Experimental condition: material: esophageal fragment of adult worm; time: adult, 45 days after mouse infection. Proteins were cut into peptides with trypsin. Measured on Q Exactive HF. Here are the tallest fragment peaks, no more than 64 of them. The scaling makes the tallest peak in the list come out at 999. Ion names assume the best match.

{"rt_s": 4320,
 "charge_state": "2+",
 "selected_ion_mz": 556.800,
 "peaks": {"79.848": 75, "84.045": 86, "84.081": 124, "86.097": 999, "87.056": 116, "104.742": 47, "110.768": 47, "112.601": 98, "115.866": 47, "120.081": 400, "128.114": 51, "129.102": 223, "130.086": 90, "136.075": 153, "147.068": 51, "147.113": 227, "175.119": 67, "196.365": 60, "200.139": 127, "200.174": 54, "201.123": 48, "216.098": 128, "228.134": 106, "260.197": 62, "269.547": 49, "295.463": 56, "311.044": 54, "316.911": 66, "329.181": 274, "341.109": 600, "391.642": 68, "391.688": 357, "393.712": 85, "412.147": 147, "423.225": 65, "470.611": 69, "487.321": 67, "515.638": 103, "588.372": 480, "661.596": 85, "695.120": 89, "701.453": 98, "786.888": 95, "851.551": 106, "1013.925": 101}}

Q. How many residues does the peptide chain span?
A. The peptide has 10 residues.

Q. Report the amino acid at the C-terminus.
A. K, lysine.

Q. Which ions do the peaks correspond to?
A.
a1 84.045
K-NH3 immonium 84.081
L/I immonium 86.097
N immonium 87.056
y1-H2O 129.102
y1-NH3 130.086
y1 147.113
internal-NL-CO 200.139
internal-TN 216.098
internal-NL 228.134
y2 260.197
internal-LTN 329.181
b3 341.109
b4 412.147
y4 487.321
y5 588.372
y6 701.453

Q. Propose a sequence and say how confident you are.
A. {"(pyro)-QDNALTNLLK": "99%"}

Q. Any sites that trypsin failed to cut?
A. No missed cleavages.